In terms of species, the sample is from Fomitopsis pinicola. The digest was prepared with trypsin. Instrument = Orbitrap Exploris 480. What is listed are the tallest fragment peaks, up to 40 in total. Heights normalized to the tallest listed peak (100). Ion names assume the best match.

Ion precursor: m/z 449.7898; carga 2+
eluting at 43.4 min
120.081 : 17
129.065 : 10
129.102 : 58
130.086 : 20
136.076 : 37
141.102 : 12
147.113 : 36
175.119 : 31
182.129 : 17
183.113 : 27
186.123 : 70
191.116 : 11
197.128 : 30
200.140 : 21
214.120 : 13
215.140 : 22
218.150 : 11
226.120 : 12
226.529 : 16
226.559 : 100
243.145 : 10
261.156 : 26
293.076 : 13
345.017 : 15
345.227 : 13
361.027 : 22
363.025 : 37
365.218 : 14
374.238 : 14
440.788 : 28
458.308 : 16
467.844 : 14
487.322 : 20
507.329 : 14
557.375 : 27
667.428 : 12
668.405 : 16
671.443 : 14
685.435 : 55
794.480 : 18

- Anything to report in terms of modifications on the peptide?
  Nope.

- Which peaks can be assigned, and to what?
  147.113 (y1), 261.156 (y2), 374.238 (y3), 487.322 (y4), 671.443 (y6), 129.102 (y1-18), 130.086 (y1-17), 243.145 (y2-18), 507.329 (b5-18), 200.140 (a2), 440.788 (precursor-18(2+))

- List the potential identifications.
  QVALLLNK
Conf.: 0.99
Close rivals: nothing close

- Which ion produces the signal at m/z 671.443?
  The ion observed at m/z 671.443 is y6. It represents the last 6 residues (ALLLNK), charge 1+.

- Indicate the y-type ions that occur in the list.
  y1, y2, y3, y4 and y6.

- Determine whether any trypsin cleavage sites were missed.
  The peptide contains none.

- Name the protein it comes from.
  Glycoside hydrolase family 92 protein (DAEQUDRAFT_746567, A0A165N007, Daedalea quercina), residues 538 to 545 (not unique: other genes encoding it, 1).